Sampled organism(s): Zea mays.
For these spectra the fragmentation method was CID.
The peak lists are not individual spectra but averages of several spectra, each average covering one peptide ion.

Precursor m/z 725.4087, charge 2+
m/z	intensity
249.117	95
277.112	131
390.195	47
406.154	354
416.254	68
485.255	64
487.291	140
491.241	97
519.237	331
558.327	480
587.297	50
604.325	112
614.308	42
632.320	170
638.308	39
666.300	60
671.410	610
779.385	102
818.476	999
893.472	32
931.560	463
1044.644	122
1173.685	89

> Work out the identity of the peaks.
y3 at 416.254, y4 at 487.291, y5 at 558.327, y6 at 671.410, y7 at 818.476, y8 at 931.560, y9 at 1044.644, y10 at 1173.685, b2 at 277.112, b3 at 406.154, b4 at 519.237, b5 at 632.320, b6 at 779.385, b5-18 at 614.308, a2 at 249.117, a4 at 491.241, a5 at 604.325, EELL internal at 485.255

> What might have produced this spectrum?
FEELLFLAAQLR (confidence 0.99)

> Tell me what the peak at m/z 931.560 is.
You are looking at y8 at m/z 931.560, which corresponds to the last 8 residues (LFLAAQLR), charge 1+.